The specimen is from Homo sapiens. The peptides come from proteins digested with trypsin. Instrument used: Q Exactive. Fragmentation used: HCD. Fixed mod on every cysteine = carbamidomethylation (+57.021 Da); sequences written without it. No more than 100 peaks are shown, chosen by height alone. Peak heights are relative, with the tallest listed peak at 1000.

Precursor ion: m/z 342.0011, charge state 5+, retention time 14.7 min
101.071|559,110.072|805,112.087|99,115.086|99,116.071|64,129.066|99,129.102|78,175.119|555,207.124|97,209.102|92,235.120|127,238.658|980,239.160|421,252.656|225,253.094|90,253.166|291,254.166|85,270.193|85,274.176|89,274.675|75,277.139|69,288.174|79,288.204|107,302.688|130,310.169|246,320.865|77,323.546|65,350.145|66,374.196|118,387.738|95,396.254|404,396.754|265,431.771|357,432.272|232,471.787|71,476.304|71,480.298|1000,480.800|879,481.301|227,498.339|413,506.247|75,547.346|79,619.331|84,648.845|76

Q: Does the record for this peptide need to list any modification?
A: No, nothing to report.

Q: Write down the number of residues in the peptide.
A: 15 amino acid residues.

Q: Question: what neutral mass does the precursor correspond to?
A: Neutral mass = 5 × (m/z − 1.00728) = 1704.969 Da.

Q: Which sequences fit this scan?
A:
- GALRPHDPAHRPLLR (prob. 0.99)

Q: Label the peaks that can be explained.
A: 101.071 a2; 110.072 imm. H; 112.087 imm. R-NH3; 129.066 b2; 175.119 y1; 207.124 int. PH-CO; 209.102 int. AH; 235.120 int. PH; 253.094 int. HD; 270.193 y2-H2O; 288.204 y2; 350.145 int. PHD; 374.196 b7²⁺; 387.738 y6-NH3²⁺; 396.254 y6²⁺; 396.754 y6²⁺ 13C; 431.771 y7²⁺; 432.272 y7²⁺ 13C; 471.787 y8-NH3²⁺; 480.298 y8²⁺; 480.800 y8²⁺ 13C; 481.301 y8²⁺ 13C2; 498.339 y4; 506.247 int. RPHD